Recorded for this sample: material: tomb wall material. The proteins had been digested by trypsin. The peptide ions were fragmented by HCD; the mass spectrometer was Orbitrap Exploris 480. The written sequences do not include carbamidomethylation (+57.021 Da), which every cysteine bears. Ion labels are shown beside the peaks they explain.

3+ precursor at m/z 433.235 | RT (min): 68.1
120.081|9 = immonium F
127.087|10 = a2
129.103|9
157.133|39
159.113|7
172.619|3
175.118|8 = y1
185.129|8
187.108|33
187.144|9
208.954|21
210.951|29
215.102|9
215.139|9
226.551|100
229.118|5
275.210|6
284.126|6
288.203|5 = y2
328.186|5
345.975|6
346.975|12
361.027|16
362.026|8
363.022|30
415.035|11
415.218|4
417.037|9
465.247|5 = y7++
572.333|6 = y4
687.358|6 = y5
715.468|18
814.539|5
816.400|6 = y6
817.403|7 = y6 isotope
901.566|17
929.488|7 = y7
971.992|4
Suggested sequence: GPTLLEDFHLR - 0.90
Modifications: none; Elemental formula: C59H92N16O17; Matched intensity: 14%; Backbone bonds with an ion: 6 of 10; Neutral mass: 1296.683 Da; Residues the ladder does not order: G1-L4, F8-H9